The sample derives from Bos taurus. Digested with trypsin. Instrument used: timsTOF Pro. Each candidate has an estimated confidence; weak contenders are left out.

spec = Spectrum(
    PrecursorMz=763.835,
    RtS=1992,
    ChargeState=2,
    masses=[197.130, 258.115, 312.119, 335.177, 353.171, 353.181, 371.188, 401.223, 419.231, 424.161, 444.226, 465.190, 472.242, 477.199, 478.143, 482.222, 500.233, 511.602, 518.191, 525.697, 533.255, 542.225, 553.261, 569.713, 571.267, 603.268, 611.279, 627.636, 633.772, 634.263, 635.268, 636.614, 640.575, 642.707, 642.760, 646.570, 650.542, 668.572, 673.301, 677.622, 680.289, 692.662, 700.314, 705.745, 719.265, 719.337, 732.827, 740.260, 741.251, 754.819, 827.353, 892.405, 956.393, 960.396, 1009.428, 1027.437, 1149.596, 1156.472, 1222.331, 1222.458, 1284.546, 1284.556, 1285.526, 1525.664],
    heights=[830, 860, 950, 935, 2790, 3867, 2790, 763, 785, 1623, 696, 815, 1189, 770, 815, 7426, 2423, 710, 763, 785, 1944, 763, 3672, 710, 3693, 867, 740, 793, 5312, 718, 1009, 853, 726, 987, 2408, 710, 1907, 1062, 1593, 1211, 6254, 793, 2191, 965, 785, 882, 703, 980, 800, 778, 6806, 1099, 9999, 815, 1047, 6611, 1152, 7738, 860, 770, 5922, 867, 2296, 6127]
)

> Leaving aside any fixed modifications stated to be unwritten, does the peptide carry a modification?
Reportable modification: yes; oxidation on M8.

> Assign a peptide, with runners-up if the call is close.
EIQEAEFM[Oxidation]DEAAK (very strong, 99%)

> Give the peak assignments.
353.181 is b3-H2O; 371.188 is b3; 472.242 is a4; 477.199 is internal EAEF; 482.222 is b4-H2O; 500.233 is b4; 533.255 is y5; 553.261 is b5-H2O; 571.267 is b5; 633.772 is y11-H2O 2+; 634.263 is y11-NH3 2+; 680.289 is y6; 700.314 is b6; 754.819 is precursor-H2O 2+; 827.353 is y7; 892.405 is y8-CH4SO; 956.393 is y8; 1009.428 is y9-H2O; 1027.437 is y9; 1156.472 is y10; 1284.546 is y11